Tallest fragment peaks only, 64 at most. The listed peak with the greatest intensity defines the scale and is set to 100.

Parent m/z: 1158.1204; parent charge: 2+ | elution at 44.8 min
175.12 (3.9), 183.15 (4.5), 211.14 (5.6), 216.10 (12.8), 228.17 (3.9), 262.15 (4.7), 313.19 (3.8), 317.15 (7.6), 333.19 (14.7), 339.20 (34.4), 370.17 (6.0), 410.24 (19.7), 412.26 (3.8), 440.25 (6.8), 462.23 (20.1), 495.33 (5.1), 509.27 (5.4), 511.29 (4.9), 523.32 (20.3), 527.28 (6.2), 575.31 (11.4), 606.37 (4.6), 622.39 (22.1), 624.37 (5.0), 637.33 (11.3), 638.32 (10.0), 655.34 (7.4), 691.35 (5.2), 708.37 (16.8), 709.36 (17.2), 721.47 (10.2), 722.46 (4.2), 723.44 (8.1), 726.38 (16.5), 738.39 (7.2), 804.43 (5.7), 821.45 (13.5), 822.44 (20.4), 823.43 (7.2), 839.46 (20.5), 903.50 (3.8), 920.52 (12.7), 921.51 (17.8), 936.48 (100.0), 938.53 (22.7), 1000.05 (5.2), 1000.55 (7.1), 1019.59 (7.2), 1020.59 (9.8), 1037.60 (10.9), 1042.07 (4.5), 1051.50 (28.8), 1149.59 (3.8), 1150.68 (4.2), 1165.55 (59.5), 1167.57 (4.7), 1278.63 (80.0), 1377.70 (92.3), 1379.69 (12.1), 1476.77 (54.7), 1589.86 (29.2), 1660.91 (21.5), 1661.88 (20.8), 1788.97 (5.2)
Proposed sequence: TNTPLQALVVLNDPTYIEASR (0.99)
Error: +4.0 ppm
Share of listed intensity explained: 87%
Backbone bonds with an ion: 16 of 20
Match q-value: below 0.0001
Source protein: Cytochrome c domain-containing protein (Celly_0453, F0R9G6)
Residues: 970-990
Precursor neutral mass: 2314.226 Da
Labelled peaks:
| m/z | ion |
|---|---|
| 175.12 | y1 |
| 262.15 | y2 |
| 333.19 | y3 |
| 462.23 | y4 |
| 575.31 | y5 |
| 936.48 | y8 |
| 1051.50 | y9 |
| 1165.55 | y10 |
| 1278.63 | y11 |
| 1377.70 | y12 |
| 1476.77 | y13 |
| 1589.86 | y14 |
| 1660.91 | y15 |
| 1788.97 | y16 |
| 1000.05 | y18^2 |
| 216.10 | b2 |
| 317.15 | b3 |
| 527.28 | b5 |
| 655.34 | b6 |
| 726.38 | b7 |
| 839.46 | b8 |
| 938.53 | b9 |
| 1037.60 | b10 |
| 1150.68 | b11 |
| 1042.07 | y19-NH3^2 |
| 509.27 | b5-H2O |
| 637.33 | b6-H2O |
| 638.32 | b6-NH3 |
| 708.37 | b7-H2O |
| 709.36 | b7-NH3 |
| 821.45 | b8-H2O |
| 822.44 | b8-NH3 |
| 920.52 | b9-H2O |
| 921.51 | b9-NH3 |
| 1019.59 | b10-H2O |
| 183.15 | internal PL-CO |
| 211.14 | internal PL |
| 313.19 | internal LQA |
| 339.20 | internal PLQ |
| 410.24 | internal PLQA |
| 412.26 | internal QALV |
| 440.25 | internal TPLQ |
| 523.32 | internal PLQAL |
| 622.39 | internal PLQALV |
| 1000.55 | y18^2 isotope |

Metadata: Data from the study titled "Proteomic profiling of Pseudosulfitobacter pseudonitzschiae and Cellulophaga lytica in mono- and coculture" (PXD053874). The study covers Cellulophaga lytica and Pseudosulfitobacter pseudonitzschiae. Sample conditions: material: cells from agar colonies; medium: RMAR agar (1.2% agar). The digestion used trypsin. Spectra were recorded on Orbitrap Exploris 480 using HCD fragmentation.